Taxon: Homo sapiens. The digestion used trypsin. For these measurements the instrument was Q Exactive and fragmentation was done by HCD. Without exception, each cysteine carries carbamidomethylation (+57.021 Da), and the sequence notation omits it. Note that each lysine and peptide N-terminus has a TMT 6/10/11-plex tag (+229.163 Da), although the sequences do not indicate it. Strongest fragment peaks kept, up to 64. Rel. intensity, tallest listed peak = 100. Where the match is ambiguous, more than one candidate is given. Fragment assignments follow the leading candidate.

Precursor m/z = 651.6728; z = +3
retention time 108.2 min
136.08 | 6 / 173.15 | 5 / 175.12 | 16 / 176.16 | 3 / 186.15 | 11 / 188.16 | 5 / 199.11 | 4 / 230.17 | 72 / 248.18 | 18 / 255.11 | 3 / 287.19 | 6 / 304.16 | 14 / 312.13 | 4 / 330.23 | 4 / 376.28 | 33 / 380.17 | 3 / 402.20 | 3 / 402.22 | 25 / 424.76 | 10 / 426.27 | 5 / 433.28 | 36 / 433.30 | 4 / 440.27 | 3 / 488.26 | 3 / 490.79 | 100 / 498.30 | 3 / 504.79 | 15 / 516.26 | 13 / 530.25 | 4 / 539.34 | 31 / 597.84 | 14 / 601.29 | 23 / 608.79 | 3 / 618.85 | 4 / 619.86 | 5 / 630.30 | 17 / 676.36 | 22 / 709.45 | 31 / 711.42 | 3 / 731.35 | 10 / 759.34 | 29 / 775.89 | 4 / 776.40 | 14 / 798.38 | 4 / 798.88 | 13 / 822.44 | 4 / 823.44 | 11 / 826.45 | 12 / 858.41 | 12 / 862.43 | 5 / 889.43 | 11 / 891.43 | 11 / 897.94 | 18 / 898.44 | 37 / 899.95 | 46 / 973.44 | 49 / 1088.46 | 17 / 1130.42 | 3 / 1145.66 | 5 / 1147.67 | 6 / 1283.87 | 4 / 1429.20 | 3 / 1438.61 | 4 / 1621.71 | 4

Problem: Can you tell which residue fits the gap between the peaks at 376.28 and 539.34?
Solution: The gap amounts to 163.06; the matching residue is tyrosine (Y) at residue mass 163.06.

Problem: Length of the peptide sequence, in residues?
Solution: Its length is 13 residues.

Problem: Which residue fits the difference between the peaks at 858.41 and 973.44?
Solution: The step is 115.03; aspartate (D) has residue mass 115.03 and matches it.

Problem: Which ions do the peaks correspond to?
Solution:
mz,ion
376.28,y1 +K
539.34,y2 +Y
709.45,y4 +GL
433.28,y5(2+) +R
490.79,y6(2+) +D
597.84,y8(2+) +VD
776.40,y11(2+) +NNE
287.19,b1 +G
402.22,b2 +D
516.26,b3 +N
630.30,b4 +N
759.34,b5 +E
858.41,b6 +V
973.44,b7 +D
1088.46,b8 +D
424.76,y5-NH3(2+)
731.35,a5
136.08,Imm-Y
230.17,intact tag

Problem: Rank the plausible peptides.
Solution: GDNNEVDDRGLYK
Estimated confidence: 99%

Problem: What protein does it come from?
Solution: Signal peptidase complex catalytic subunit SEC11C (SEC11C, Q9BY50), residues 127 to 139.